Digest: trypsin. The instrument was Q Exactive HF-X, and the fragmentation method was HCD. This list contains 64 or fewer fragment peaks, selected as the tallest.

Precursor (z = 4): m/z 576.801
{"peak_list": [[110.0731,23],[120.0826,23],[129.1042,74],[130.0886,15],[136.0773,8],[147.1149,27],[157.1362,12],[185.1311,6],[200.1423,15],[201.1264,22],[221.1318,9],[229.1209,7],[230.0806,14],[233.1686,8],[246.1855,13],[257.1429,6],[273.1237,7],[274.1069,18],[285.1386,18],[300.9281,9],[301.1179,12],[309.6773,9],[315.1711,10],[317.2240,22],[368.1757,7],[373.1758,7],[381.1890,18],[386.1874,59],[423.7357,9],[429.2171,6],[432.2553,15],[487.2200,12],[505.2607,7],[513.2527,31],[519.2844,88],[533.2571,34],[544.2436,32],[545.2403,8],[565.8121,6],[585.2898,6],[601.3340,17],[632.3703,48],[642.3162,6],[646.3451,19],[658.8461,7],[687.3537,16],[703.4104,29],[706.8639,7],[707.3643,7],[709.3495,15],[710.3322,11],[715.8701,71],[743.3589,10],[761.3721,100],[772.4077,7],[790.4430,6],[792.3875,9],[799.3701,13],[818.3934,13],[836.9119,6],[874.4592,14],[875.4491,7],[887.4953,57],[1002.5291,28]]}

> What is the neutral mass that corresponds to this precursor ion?
(m/z − 1.00728) × 4 = 2303.175 Da.

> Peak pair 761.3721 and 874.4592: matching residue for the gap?
A residue mass of 113.0841, that of leucine or isoleucine (L/I), matches the observed gap of 113.0871.

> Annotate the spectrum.
147.1149 -> y1 +K, 246.1855 -> y2 +V, 317.2240 -> y3 +A, 432.2553 -> y4 +D, 519.2844 -> y5 +S, 632.3703 -> y6 +L, 703.4104 -> y7 +A, 790.4430 -> y8 +S, 887.4953 -> y9 +P, 1002.5291 -> y10 +D, 565.8121 -> y11(2+) +K, 601.3340 -> y12(2+) +A, 658.8461 -> y13(2+) +D, 687.3537 -> y14(2+) +G, 715.8701 -> y15(2+) +G, 772.4077 -> y16(2+) +I, 386.1874 -> b3 +TFH, 533.2571 -> b4 +F, 646.3451 -> b5 +I, 761.3721 -> b6 +D, 381.1890 -> b6(2+), 874.4592 -> b7 +I, 709.3495 -> b13(2+), 836.9119 -> b16(2+) +PSA, 129.1042 -> y1-H2O, 130.0886 -> y1-NH3, 706.8639 -> y15-H2O(2+), 707.3643 -> y15-NH3(2+), 368.1757 -> b3-H2O, 743.3589 -> b6-H2O, 792.3875 -> b15-H2O(2+), 221.1318 -> a2, 505.2607 -> a4, 157.1362 -> int(AL-CO), 185.1311 -> int(AL), 200.1423 -> int(AK), 201.1264 -> int(LS), 229.1209 -> int(ID), 230.0806 -> int(GGD), 257.1429 -> int(FH-CO), 274.1069 -> int(SDA), 285.1386 -> int(FH), 301.1179 -> int(GGDA), 315.1711 -> int(DAK), 373.1758 -> int(SDAV), 513.2527 -> int(HFID), 110.0731 -> Imm-H, 120.0826 -> Imm-F

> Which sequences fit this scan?
1) TFHFIDIGGDAKDPSALSDAVK, firm

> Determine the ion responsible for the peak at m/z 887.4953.
It is y9 at m/z 887.4953: the last 9 residues (PSALSDAVK), charge 1+.